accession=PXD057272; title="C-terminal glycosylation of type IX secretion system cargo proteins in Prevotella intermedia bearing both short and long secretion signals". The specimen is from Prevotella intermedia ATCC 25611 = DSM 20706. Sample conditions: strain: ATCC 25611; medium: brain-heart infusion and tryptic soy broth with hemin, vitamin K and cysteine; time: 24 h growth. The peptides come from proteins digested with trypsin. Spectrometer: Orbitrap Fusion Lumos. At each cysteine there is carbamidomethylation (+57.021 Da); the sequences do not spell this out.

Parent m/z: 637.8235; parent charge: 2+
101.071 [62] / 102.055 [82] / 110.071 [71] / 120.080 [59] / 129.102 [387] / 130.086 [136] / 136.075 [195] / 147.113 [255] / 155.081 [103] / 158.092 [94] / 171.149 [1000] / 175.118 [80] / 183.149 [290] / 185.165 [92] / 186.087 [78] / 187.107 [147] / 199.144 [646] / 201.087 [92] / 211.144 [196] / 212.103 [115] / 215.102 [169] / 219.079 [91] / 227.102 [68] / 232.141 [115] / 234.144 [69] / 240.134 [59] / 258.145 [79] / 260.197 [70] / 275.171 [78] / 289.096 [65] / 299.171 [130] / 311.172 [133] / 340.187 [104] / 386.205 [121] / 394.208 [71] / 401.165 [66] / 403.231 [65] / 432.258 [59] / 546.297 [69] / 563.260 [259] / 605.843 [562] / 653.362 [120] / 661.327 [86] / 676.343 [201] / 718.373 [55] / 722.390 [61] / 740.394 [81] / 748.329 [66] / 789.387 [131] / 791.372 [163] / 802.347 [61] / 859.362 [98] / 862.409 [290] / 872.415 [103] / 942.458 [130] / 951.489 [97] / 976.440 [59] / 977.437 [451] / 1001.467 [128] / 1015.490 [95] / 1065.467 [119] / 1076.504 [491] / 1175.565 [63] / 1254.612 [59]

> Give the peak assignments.
147.113 -> y1+, 275.171 -> y2+, 403.231 -> y3+, 563.260 -> y4+, 676.343 -> y5+, 791.372 -> y6+, 862.409 -> y7+, 977.437 -> y8+, 1076.504 -> y9+, 1175.565 -> y10+, 199.144 -> b2+, 872.415 -> b8+, 129.102 -> y1-H2O+, 130.086 -> y1-NH3+, 258.145 -> y2-NH3+, 386.205 -> y3-NH3+, 171.149 -> a2+, 187.107 -> internal VD-CO, 215.102 -> internal VD, 289.096 -> internal CQ, 401.165 -> internal VDAD, 101.071 -> imm Q

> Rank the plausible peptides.
VVVDADICQQK (99%)

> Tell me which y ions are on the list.
y1, y2, y3, y4, y5, y6, y7, y8, y9 and y10.

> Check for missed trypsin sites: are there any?
Zero.